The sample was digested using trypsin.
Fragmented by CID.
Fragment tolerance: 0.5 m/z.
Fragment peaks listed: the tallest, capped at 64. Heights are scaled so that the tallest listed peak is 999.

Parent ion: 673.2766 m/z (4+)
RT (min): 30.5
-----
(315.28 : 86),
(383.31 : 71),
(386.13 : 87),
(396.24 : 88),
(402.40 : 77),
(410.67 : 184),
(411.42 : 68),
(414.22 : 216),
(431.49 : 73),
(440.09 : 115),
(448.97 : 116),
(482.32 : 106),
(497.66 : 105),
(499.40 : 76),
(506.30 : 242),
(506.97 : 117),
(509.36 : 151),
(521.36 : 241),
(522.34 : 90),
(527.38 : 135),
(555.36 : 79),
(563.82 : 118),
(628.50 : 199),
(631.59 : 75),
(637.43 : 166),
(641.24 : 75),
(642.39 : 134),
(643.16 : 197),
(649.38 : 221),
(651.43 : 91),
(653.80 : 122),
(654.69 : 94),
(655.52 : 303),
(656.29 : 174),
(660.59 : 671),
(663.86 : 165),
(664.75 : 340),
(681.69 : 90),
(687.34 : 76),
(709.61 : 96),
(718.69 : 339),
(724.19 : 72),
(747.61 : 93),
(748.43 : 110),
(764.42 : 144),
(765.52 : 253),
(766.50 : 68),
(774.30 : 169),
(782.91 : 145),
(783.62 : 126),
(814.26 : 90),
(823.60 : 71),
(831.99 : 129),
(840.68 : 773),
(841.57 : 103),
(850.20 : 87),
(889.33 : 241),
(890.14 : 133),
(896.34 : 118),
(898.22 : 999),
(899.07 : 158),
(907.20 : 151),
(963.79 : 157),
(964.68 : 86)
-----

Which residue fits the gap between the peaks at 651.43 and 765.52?
Here the gap is 114.09, a match for asparagine (N) with its residue mass of 114.04.

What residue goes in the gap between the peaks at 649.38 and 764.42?
Gap 115.04: aspartate (D), residue mass 115.03.

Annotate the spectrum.
448.97 = b7^2; 506.30 = b8^2; 521.36 = y5; 563.82 = b9^2; 628.50 = b10^2; 649.38 = y6; 651.43 = b5; 653.80 = y11^2; 718.69 = y12^2; 764.42 = y7; 765.52 = b6; 766.50 = b6+i; 782.91 = y13^2; 840.68 = y14^2; 850.20 = b13^2; 896.34 = b7; 898.22 = y15^2; 907.20 = b14^2; 963.79 = y16^2 or b15^2

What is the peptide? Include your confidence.
YSRDENMDDEEKWNNDQSASEK
Certainty: very high

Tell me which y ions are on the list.
y5, y6, y7, y11, y12, y13, y14 and y15.

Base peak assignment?
You are looking at y15^2 at m/z 898.22, which corresponds to the last 15 residues (DDEEKWNNDQSASEK), charge 2+.

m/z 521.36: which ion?
Peak at m/z 521.36, assigned y5: the last 5 residues (SASEK), charge 1+.